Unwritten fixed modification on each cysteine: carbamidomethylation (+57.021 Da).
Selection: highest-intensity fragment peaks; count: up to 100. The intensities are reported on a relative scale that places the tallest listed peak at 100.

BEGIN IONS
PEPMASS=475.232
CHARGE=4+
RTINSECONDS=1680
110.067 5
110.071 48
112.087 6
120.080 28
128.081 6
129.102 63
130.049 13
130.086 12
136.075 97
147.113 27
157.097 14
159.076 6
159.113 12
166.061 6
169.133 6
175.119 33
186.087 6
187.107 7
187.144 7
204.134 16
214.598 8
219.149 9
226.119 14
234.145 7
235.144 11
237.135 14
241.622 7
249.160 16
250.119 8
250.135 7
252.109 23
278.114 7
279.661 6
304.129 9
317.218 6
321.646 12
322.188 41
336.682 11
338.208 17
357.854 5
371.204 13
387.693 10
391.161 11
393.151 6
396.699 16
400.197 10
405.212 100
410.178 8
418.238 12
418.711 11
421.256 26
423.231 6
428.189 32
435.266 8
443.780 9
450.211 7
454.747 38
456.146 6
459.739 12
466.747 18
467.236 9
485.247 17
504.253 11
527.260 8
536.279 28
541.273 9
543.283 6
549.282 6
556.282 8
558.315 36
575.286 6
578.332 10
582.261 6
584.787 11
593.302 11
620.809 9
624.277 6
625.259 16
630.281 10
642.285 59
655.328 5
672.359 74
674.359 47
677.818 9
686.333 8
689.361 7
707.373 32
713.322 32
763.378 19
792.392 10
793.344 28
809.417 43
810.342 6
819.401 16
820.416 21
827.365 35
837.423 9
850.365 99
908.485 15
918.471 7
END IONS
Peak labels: 175.119 [y1], 322.188 [y2], 421.256 [y3], 558.315 [y4], 279.661 [y4^2], 672.359 [y5], 336.682 [y5^2], 809.417 [y6], 405.212 [y6^2], 908.485 [y7], 454.747 [y7^2], 536.279 [y8^2], 357.854 [y8^3], 593.302 [y9^2], 686.333 [y11^2], 428.189 [b3], 214.598 [b3^2], 527.260 [b4], 642.285 [b5], 321.646 [b5^2], 713.322 [b6], 827.365 [b7], 655.328 [y5-NH3], 792.392 [y6-NH3], 396.699 [y6-NH3^2], 584.787 [y9-NH3^2], 677.818 [y11-NH3^2], 410.178 [b3-H2O], 624.277 [b5-H2O], 625.259 [b5-NH3], 810.342 [b7-NH3], 130.049 [a1], 400.197 [a3], 186.087 [internal-AN], 237.135 [internal-VH], 250.119 [internal-NY-CO], 252.109 [internal-HN], 278.114 [internal-NY], 371.204 [internal-RVD], 485.247 [internal-NRVD], 110.071 [immonium H], 112.087 [immonium R-NH3], 120.080 [immonium F], 136.075 [immonium Y]
First choice: [+42.0106]-DNRVDANYVHNHVFR
Estimated confidence: 70%
Next best: another sequence or form, 30%

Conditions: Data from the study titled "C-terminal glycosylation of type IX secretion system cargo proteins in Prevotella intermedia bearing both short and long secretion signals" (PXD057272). The origin of the sample is Prevotella intermedia ATCC 25611 = DSM 20706. Sample conditions: strain: ATCC 25611; medium: brain-heart infusion and tryptic soy broth with hemin, vitamin K and cysteine; time: 24 h growth. Proteins were proteolysed with trypsin. The data come from Orbitrap Fusion Lumos.